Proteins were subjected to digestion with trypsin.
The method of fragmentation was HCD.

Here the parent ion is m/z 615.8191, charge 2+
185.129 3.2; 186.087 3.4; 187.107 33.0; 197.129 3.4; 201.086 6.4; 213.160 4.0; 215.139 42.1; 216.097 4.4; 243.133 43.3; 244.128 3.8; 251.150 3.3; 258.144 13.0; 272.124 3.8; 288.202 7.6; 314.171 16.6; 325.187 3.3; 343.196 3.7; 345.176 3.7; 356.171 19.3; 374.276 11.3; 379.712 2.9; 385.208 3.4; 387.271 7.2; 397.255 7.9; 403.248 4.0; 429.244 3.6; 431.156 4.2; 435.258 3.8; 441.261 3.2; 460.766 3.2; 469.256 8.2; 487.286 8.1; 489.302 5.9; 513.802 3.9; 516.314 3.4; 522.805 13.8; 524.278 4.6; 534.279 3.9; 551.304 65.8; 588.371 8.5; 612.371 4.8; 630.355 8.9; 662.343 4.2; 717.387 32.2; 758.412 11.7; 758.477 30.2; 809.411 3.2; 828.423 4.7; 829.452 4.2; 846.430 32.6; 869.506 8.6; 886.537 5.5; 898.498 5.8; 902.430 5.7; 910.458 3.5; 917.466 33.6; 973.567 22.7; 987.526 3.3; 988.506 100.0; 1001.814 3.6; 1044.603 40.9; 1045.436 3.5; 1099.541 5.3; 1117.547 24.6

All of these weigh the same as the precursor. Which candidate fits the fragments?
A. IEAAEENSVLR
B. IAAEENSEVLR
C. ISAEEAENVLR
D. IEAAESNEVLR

Select D (IEAAESNEVLR).

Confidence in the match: 99%
Peak identities:
m/z 201.086: int(EA)
m/z 213.160: int(VL)
m/z 215.139: a_2+
m/z 243.133: b_2+
m/z 272.124: int(EAA)
m/z 288.202: y_2+
m/z 314.171: b_3+
m/z 385.208: b_4+
m/z 387.271: y_3+
m/z 516.314: y_4+
m/z 630.355: y_5+
m/z 717.387: y_6+
m/z 828.423: y_7-H2O+
m/z 846.430: y_7+
m/z 917.466: y_8+
m/z 988.506: y_9+
m/z 1099.541: y_10-H2O+
m/z 1117.547: y_10+